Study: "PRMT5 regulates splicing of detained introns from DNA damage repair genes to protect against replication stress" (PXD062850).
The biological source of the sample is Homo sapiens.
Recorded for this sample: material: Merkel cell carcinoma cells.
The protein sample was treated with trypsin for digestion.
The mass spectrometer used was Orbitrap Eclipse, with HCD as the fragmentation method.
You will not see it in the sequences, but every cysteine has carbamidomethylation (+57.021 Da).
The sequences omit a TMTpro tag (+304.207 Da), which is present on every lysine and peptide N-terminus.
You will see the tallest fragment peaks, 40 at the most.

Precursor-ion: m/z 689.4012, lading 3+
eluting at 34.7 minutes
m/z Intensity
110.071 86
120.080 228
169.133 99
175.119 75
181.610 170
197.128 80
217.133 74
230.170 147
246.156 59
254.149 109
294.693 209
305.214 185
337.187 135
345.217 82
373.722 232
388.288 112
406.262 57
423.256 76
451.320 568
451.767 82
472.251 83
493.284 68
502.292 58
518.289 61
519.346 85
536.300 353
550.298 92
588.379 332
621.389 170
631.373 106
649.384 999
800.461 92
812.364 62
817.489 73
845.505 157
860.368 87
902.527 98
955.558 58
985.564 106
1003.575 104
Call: SGSLPVGTFVQTHK (high)
Mods: only the fixed ones
Formula: C81[13C]14H154N20[15N]4O26
Calculated monoisotopic mass: 2065.1817 Da
Precursor error: +0.0 ppm
Explained intensity: 70%
Bond coverage: 9 of 13
Source protein: Transcription elongation factor A N-terminal and central domain-containing protein 2 (TCEANC2, Q96MN5)
Location: 194-207
Residues the ladder does not order: S1-S3, P5-V6, F9-V10
Labelled peaks: 110.07 immonium H, 120.08 immonium F, 169.13 internal PV-CO, 197.13 internal PV, 254.15 internal PVG, 294.69 y2 2+, 305.21 whole tag, 345.22 y3 2+, 451.32 y1, 518.29 b3-H2O, 536.30 b3, 588.38 y2, 621.39 a4, 631.37 b4-H2O, 649.38 b4, 800.46 y4-NH3, 817.49 y4, 845.51 b6, 902.53 b7, 985.56 b8-H2O, 1003.58 b8